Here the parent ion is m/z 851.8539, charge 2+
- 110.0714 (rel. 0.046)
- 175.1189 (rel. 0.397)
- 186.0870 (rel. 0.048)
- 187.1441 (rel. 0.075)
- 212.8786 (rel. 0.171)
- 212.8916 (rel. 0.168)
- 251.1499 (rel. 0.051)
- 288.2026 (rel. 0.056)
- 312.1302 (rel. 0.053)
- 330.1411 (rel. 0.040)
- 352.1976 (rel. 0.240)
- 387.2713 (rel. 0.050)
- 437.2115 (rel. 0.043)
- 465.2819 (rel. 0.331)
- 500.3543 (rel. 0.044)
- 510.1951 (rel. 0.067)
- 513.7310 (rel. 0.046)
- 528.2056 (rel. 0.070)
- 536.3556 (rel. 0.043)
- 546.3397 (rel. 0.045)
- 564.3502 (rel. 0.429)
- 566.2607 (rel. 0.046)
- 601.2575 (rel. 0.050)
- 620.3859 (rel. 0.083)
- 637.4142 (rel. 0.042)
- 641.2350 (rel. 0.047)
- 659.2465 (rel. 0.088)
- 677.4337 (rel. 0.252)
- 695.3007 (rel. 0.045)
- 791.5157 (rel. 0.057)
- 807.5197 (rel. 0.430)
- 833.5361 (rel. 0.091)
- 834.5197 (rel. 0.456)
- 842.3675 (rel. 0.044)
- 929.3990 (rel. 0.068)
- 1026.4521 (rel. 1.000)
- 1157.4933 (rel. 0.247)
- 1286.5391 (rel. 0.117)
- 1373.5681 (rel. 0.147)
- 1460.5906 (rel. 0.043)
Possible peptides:
  GGAGSSEMPSFEEFDR, probability 0.99
Theoretical neutral mass: 1701.6941 Da; Error: -0.5 ppm; From protein: Endoplasmic reticulum glucose-regulated protein (GRP94/endoplasmin), HSP90 family (A0A0F7SQF2); Species: Phaffia rhodozyma; Order not fixed by the main ion series: G1-A3, F14-D15
Fragment matches:
175.1189	y1 +R
437.2115	y3 +FD
566.2607	y4 +E
695.3007	y5 +E
842.3675	y6 +F
929.3990	y7 +S
1026.4521	y8 +P
513.7310	y8 2+
1157.4933	y9 +M
1286.5391	y10 +E
1373.5681	y11 +S
1460.5906	y12 +S
186.0870	b3 +GGA
330.1411	b5 +GS
312.1302	b5-H2O
528.2056	b7-H2O
659.2465	b8-H2O

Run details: The sample material stems from Phaffia rhodozyma. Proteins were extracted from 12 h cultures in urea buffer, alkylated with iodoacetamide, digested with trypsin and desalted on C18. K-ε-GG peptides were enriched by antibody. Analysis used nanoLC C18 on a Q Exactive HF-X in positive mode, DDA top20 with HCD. Sample conditions: strain: CBS 6938; genotype: wild type; material: cells; time: 12 h culture; extract: K-ε-GG ubiquitin remnant peptide enrichment. The proteins underwent trypsin digestion. Fragment spectra were generated by HCD and measured on Q Exactive HF-X.